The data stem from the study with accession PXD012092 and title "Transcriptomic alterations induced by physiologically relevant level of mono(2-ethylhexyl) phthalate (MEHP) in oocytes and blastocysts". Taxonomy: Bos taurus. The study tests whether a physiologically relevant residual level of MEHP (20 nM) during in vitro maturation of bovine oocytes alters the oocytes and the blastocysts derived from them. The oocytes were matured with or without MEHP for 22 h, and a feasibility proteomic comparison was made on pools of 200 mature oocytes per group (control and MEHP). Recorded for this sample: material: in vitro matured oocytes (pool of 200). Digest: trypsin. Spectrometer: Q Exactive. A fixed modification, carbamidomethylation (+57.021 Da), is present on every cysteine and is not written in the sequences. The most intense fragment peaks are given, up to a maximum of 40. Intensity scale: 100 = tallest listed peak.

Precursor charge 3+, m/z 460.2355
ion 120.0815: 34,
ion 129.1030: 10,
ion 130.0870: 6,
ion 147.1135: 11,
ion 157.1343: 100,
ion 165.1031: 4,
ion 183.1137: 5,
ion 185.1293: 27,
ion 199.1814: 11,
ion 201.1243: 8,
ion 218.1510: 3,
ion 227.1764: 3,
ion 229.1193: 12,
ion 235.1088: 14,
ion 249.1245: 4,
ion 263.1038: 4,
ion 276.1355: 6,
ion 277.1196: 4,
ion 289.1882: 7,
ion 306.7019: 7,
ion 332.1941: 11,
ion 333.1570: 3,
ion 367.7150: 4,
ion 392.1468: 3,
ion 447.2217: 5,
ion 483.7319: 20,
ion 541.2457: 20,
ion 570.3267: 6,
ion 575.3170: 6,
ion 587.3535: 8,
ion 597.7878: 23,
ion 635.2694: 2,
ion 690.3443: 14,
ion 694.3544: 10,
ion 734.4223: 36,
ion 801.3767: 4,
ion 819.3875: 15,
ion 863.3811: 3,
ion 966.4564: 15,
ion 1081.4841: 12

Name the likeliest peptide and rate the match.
{"ALLDFEDKN(deam)GQK": "99%"}

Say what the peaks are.
immonium F: 120.08
y1-H2O: 129.10
y1-NH3: 130.09
y1: 147.11
a2: 157.13
b2: 185.13
internal LL-CO: 199.18
internal LD-CO: 201.12
internal LL: 227.18
internal LD: 229.12
internal DF-CO: 235.11
internal FE-CO: 249.12
internal DF: 263.10
internal FE: 277.12
y3: 332.19
internal DFE: 392.15
y4: 447.22
y8^2: 483.73
y9^2: 541.25
y5: 575.32
y10^2: 597.79
y6: 690.34
y7-H2O: 801.38
y7: 819.39
y8: 966.46
y9: 1081.48

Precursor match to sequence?
The expected m/z is 460.2331, making the error +5.1 ppm.